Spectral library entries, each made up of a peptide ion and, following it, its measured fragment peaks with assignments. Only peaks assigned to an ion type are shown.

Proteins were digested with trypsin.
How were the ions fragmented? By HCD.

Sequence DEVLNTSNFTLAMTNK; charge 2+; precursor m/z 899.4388
217.082 26 a2
245.077 100 b2
261.157 8 y2
344.146 53 b3
362.204 17 y3
457.227 7 b4
493.246 21 y4
564.285 21 y5
677.373 10 y6
778.412 21 y7
925.480 9 y8
1039.532 11 y9
1126.565 21 y10
1227.614 18 y11
1323.635 7 y12-18
1324.619 11 y12-17
1341.649 30 y12
1437.728 7 y13-17
1454.735 13 y13
Probability: 99%

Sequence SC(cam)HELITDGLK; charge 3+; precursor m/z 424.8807
147.113 63 y1
260.199 13 y2
267.111 18 HE internal
274.104 39 TDG internal
305.124 15 b5-18^2
317.217 63 y3
385.129 18 b3
432.249 28 y4
514.173 100 b4
533.295 94 y5
627.255 74 b5
646.382 20 y6
Probability: 99%

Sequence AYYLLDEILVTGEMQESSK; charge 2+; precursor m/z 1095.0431
207.113 12 a2
234.145 8 y2
235.109 36 b2
249.158 8 YL-28 internal
277.156 13 YL internal
321.177 16 y3
358.158 12 LDE internal
398.171 71 b3
450.221 14 y4
471.244 10 LLDE internal
511.256 26 b4
578.281 13 y5
709.320 18 y6
739.361 9 b6
838.359 12 y7
868.408 27 b7
895.381 42 y8
996.436 100 y9
1077.493 8 y10-18
1208.588 59 y11
1321.670 21 y12
1450.700 13 y13
1565.741 30 y14
1678.823 21 y15
Probability: 99%

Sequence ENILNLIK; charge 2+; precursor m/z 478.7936
102.055 24 a1
129.103 24 y1-18
130.086 32 y1-17
147.113 58 y1
199.181 12 IL-28 internal
200.140 22 NI-28 internal
216.099 7 a2
226.082 45 b2-18
227.065 4 b2-17
227.177 7 IL internal
228.135 48 NI internal
242.186 3 y2-18
244.093 38 b2
260.197 35 y2
339.167 21 b3-18
341.219 55 NIL internal
373.282 16 y3
454.303 11 ILNL internal
470.298 16 y4-17
487.325 65 y4
566.299 3 b5-18
583.384 4 y5-17
600.409 100 y5
679.381 8 b6-18
713.496 27 y6
810.506 4 y7-17
827.540 7 y7
Probability: 98%

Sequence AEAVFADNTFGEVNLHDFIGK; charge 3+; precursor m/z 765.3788
173.093 46 a2
191.118 6 FA-28 internal
201.087 100 b2
204.135 31 y2
219.114 11 FA internal
230.078 7 DN internal
272.125 90 b3
317.220 7 y3
334.141 7 FAD internal
343.200 10 a4
371.192 9 b4
464.287 14 y4
579.317 13 y5
688.355 10 y12^2
716.378 17 y6
738.881 6 y13^2
844.912 5 y15-17^2
853.410 10 y15^2
880.413 6 y16-17^2
888.938 8 y16^2
943.502 19 y8
953.957 6 y17-17^2
1042.570 13 y9
1228.636 38 y11
1375.700 16 y12
1476.765 6 y13
Probability: 99%